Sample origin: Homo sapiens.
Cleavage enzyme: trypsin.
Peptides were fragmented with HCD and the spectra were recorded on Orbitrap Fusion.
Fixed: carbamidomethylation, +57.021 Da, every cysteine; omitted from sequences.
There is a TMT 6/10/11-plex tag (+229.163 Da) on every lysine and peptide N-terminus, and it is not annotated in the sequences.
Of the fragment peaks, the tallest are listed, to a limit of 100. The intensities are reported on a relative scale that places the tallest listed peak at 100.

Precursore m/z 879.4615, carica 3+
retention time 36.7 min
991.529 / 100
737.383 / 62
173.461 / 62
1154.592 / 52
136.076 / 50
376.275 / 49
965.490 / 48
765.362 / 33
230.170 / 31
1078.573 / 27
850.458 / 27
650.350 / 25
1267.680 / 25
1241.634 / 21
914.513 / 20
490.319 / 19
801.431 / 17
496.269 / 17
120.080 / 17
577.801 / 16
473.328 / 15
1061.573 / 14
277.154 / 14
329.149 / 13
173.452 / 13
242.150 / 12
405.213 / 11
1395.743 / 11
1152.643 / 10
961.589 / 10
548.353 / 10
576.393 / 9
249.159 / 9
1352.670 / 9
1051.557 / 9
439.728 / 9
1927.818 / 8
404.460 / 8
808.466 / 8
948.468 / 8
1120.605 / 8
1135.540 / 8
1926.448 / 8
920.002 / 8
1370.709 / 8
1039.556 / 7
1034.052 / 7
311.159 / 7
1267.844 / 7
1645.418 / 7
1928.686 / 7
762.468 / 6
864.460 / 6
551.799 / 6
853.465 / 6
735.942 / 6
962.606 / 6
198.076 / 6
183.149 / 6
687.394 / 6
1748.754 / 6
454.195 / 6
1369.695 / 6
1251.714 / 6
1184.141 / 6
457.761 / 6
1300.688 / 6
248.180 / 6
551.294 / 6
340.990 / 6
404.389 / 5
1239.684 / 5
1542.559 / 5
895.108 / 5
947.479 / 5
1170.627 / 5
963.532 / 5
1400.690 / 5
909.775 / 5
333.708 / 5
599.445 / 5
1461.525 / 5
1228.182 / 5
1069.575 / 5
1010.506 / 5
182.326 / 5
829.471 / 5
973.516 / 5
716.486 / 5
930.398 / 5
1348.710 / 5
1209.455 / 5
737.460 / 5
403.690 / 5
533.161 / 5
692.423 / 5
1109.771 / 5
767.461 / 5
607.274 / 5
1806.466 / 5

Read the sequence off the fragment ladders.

Precursor record: m/z 879.4615 | charge 3+ | neutral mass 2635.363 Da.

Reading the y ions from the C-terminus, with water plus a proton (19.018) as the start:
y1 376.275: +357.257 = K(+229.16)
y2 490.319: +114.044 = N
y3 650.350: +160.031 = C(+57.02)
y4 737.383: +87.033 = S
y5 850.458: +113.075 = L/I
y6 965.490: +115.032 = D
y7 1078.573: +113.083 = L/I
y8 1241.634: +163.061 = Y
y9 1369.695: +128.061 = Q
From the final y ion to the full peptide (MH+): 1266.67 = a stretch of undetermined residues

The b ladder begins at 1.007 (a proton) and is read from the N-terminus:
b(n) 765.362: +764.355 = a stretch of undetermined residues
b(n) 991.529: +226.167 = perhaps L/I + L/I
b(n) 1154.592: +163.063 = Y
b(n) 1267.680: +113.088 = L/I
b(n) 1395.743: +128.063 = Q

Together the steps give <764.355><226.167>YLQYLDLSCNK, with each open stretch written as its mass. Read L as L or I.

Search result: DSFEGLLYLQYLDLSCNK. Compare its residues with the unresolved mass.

The gap of 764.355 is (+229.16)-DSFEG, calculated 764.354.
The gap of 226.167 is LL, calculated 226.168.
The peptide's calculated mass is 2635.361 Da.

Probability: 99%
Annotated peaks:
376.275: y1+
490.319: y2+
650.350: y3+
737.383: y4+
850.458: y5+
965.490: y6+
1078.573: y7+
1241.634: y8+
1369.695: y9+
765.362: b5+
991.529: b7+
1154.592: b8+
1267.680: b9+
1395.743: b10+
947.479: y6-H2O+
948.468: y6-NH3+
1352.670: y9-NH3+
973.516: b7-H2O+
551.294: a3+
963.532: a7+
1239.684: a9+
242.150: int. LQ
249.159: int. LY-CO
277.154: int. LY
405.213: int. YLQ
120.080: immonium F
136.076: immonium Y
230.170: cleaved tag
1370.709: y9+ 13C